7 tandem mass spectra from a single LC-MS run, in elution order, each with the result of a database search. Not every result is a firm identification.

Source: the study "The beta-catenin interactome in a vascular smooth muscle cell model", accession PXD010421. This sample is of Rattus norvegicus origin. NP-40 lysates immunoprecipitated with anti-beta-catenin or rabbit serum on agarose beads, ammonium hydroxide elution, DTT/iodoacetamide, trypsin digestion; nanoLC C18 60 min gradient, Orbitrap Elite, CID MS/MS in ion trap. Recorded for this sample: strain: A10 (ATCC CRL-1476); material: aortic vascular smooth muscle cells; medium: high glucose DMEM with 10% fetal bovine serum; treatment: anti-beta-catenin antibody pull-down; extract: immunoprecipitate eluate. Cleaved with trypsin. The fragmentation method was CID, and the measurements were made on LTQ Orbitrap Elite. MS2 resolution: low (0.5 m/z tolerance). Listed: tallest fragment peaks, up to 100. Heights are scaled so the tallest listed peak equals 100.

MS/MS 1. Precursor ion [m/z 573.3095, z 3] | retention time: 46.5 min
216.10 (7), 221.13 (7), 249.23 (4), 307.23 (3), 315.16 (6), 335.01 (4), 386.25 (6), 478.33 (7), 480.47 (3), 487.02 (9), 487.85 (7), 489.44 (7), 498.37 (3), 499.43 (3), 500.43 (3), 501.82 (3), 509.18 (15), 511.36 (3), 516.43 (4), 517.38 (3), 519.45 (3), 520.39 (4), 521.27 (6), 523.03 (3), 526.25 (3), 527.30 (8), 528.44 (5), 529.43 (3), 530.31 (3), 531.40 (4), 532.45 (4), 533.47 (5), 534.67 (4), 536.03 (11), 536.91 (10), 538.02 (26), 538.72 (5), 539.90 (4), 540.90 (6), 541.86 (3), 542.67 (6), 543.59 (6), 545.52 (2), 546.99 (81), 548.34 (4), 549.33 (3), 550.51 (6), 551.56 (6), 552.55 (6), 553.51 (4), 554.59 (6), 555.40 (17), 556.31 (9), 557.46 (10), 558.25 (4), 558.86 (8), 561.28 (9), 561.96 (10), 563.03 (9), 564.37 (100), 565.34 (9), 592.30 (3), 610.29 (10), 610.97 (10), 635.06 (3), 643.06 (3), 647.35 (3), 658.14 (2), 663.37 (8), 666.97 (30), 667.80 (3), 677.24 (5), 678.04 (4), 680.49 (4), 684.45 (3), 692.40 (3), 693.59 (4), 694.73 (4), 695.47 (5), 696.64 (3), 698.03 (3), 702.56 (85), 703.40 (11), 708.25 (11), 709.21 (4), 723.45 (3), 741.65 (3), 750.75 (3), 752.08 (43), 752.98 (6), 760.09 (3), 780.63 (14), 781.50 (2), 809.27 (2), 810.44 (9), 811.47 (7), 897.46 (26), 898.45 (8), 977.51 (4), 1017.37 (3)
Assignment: (cam)-TGVAINKPAEFTVDAK
P(correct): 85%
Precursor mass error: +1.2 ppm; Stretches of unproven order: N6-K7, P8-E10, F11-K16
Peak annotations:
702.56	y13²⁺
752.08	y14²⁺
666.97	y12²⁺
780.63	y15²⁺
610.29	y11²⁺
216.10	b2
386.25	b4
977.51	y9
680.49	y6
499.43	b5

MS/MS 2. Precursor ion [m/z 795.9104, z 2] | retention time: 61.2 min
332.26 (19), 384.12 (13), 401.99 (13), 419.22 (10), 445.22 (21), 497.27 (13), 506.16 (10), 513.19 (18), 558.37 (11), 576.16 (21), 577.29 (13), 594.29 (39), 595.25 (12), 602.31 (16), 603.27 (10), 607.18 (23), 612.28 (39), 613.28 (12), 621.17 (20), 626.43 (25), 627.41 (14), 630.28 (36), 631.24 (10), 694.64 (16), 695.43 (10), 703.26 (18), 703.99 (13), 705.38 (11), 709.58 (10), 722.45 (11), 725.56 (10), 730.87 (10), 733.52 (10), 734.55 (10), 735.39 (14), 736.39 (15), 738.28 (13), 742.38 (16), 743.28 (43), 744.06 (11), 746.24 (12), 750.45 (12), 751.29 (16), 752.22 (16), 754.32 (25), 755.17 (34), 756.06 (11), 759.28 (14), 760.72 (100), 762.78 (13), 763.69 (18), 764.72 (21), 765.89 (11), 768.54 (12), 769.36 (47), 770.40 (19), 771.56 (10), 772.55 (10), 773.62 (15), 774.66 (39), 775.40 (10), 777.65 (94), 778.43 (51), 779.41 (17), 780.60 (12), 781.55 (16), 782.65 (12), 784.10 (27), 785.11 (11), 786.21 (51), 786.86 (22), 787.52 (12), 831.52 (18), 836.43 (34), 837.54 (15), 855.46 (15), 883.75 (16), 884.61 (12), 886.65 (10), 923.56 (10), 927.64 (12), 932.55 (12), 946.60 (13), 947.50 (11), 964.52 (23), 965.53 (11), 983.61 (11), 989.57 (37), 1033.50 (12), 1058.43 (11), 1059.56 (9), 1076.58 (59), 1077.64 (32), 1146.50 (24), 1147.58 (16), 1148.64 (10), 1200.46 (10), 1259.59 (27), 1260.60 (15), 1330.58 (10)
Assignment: (cam)-AGDTLSGTC(cam)LLIANK
P(correct): 60%
Peak annotations:
1076.58	y10
989.57	y9
1077.64	y10 iso1
1259.59	b12
1146.50	b11
786.86	parent-H2O²⁺
445.22	y4
332.26	y3
831.52	y7
1147.58	b11 iso1
602.31	b6
1260.60	b12 iso1
384.12	b4-H2O
497.27	b5-H2O
932.55	y8
1033.50	b10
558.37	y5
1330.58	b13

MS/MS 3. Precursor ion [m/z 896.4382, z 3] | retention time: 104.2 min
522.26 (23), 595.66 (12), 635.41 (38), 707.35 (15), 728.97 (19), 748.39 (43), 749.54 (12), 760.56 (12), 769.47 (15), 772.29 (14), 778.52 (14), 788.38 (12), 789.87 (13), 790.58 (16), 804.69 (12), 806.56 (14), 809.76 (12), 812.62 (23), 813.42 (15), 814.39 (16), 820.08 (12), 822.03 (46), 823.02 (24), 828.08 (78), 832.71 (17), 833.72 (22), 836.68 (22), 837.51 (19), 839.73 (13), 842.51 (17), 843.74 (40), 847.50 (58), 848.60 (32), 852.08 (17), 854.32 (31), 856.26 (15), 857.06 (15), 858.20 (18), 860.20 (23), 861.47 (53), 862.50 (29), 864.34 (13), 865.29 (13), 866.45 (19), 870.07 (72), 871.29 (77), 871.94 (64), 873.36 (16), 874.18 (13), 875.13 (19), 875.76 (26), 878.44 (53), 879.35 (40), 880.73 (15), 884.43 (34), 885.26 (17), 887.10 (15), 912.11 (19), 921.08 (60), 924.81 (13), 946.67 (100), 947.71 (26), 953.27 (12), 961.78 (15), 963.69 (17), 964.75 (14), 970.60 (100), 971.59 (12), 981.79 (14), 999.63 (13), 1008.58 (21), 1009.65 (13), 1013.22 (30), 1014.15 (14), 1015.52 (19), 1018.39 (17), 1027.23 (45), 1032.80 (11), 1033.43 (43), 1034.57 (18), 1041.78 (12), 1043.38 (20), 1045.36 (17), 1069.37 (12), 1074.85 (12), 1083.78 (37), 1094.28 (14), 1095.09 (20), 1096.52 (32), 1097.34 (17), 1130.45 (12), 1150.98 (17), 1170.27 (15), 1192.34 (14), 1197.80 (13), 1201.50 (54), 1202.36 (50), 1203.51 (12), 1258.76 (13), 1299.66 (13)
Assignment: (cam)-IYSHDGTDSPPDANDVVVILNNFK
P(correct): 25%
Next best: IYSH(cam)DGTDSPPDANDVVVILNNFK (20%); IYSHD(cam)GTDSPPDANDVVVILNNFK (10%); IYSHDGTD(cam)SPPDANDVVVILNNFK (5%)
Positional isomers that this scan does not fully resolve.
Peak annotations (first sequence):
970.60	b18²⁺
946.67	y8
828.08	y15²⁺
871.29	b16²⁺ or y16²⁺
921.08	b17²⁺
847.50	y7
822.03	b15²⁺
1027.23	b19²⁺
748.39	y6
1033.43	b9
635.41	y5
1083.78	b20²⁺
848.60	y7 iso1
947.71	y8 iso1
522.26	y4
1034.57	b9 iso1
707.35	b13²⁺
1197.80	b22²⁺
749.54	y6 iso1
1130.45	b10

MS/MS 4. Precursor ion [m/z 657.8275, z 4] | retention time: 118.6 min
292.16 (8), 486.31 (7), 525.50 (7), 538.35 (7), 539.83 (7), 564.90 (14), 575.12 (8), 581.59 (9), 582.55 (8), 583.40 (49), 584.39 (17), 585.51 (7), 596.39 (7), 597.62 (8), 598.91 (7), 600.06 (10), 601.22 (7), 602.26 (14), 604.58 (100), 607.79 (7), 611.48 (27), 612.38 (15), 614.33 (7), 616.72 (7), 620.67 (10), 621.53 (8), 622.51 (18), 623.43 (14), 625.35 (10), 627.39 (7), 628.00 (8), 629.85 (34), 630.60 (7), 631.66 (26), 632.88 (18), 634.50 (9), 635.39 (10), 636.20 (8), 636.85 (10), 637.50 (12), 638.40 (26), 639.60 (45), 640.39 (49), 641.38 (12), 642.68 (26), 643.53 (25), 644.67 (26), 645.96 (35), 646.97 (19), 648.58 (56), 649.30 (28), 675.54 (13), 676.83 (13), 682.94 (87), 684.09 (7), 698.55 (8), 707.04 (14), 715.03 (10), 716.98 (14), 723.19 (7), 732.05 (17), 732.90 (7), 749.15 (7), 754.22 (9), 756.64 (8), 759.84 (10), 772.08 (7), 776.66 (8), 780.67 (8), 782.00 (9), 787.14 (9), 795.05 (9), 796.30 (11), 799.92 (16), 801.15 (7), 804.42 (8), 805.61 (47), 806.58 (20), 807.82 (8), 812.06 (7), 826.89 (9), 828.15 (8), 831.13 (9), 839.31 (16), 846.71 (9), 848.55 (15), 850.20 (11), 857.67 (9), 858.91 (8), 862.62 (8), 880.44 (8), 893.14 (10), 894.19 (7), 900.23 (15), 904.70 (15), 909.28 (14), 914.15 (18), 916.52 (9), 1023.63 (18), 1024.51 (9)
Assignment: unidentified

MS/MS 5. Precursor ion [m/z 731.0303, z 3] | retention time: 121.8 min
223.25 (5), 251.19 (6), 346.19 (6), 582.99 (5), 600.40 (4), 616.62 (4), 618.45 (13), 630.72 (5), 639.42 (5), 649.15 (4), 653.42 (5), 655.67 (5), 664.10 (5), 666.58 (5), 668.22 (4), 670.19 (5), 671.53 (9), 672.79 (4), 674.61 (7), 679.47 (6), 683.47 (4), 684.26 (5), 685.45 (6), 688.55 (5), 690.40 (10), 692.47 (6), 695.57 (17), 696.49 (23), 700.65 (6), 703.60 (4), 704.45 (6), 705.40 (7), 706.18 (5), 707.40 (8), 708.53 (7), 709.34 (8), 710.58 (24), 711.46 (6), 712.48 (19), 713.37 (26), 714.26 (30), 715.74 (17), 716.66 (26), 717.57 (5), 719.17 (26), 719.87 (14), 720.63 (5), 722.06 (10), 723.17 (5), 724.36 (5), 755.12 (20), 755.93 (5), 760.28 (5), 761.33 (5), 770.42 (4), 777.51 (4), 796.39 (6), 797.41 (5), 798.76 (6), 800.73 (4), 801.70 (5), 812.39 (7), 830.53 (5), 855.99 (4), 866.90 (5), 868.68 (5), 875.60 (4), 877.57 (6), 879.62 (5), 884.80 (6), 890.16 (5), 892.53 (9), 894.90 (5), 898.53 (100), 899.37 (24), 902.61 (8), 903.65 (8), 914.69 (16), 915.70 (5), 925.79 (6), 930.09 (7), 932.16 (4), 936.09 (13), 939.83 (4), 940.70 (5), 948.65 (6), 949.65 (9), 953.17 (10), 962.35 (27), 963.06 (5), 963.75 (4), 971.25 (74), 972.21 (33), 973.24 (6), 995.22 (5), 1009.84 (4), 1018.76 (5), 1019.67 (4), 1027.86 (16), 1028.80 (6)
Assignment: none found

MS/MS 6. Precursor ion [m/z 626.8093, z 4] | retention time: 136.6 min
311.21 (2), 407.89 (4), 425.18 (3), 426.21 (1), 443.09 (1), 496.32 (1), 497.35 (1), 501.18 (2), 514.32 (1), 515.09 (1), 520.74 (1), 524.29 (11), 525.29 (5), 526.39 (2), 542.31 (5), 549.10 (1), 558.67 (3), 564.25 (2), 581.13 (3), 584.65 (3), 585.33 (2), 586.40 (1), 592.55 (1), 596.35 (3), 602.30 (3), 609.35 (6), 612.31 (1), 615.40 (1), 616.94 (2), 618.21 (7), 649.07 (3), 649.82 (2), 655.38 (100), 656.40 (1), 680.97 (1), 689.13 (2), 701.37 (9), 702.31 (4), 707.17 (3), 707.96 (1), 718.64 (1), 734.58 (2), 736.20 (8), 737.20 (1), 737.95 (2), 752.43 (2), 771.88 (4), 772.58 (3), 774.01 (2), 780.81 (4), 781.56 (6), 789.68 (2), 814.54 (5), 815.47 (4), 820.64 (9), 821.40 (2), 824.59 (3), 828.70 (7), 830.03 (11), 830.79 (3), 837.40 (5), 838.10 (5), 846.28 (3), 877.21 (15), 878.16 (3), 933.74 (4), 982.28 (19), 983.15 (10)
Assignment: QGLSGVPILSEEELSLLDEFYK with a calcium ion in place of two protons (+37.947 Da); the site is not settled
P(correct): 40%
Peak annotations:
982.28	y16²⁺
877.21	y14²⁺
524.29	b6-H2O
820.64	y13²⁺
701.37	y5
814.54	y6
542.31	b6
702.31	y5 iso1
752.43	b8

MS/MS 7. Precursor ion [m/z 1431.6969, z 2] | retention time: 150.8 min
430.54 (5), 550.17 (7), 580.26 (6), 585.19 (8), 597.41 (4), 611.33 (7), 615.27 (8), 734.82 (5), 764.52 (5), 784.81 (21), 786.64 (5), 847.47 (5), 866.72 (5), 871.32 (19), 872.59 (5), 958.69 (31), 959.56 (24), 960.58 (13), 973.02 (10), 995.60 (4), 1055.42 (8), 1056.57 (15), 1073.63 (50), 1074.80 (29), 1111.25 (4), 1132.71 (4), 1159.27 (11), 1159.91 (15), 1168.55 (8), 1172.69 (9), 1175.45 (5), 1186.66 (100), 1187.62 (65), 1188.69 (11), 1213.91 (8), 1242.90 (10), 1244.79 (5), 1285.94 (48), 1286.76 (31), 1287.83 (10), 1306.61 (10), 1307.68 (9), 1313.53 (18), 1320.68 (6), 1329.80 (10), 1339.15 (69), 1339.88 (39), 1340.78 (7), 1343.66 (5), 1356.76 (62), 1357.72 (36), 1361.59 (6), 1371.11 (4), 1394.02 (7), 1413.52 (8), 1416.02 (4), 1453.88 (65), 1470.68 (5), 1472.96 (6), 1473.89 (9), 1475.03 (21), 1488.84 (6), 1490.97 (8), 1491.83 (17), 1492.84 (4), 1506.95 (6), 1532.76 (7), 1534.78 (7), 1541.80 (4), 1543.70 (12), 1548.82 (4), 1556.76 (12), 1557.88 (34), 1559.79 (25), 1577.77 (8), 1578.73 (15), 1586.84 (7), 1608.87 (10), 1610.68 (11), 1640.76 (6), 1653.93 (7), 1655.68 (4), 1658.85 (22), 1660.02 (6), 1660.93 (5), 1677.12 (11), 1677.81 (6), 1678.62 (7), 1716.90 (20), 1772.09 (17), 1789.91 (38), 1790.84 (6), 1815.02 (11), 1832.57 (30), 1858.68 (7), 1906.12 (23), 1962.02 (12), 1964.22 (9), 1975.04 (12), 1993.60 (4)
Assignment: SVPFLASLSEDC(cam)SLAVLDSSFSEVFR
P(correct): 99%
Precursor mass error: -0.0 ppm; Stretches of unproven order: S1-A6, S7-D11, S13-L14, S20-R26
Peak annotations:
1186.66	y10
1187.62	y10 iso1
1356.76	y12
1073.63	y9
1285.94	y11
1789.91	b17
1357.72	y12 iso1
1286.76	y11 iso1
958.69	y8
1074.80	y9 iso1
1559.79	b15-H2O
959.56	y8 iso1
1658.85	b16-H2O
1716.90	y15
871.32	y7
1772.09	b17-H2O
1056.57	y9-NH3
1556.76	y14
1677.12	b16
1329.80	y24-H2O²⁺
1306.61	b12
1307.68	b12 iso1
1577.77	b15
1168.55	y10-H2O
615.27	b6
1055.42	y9-H2O
1790.84	b17 iso1
1660.02	b16-H2O iso1
1506.95	b14
1488.84	b14-H2O
597.41	b6-H2O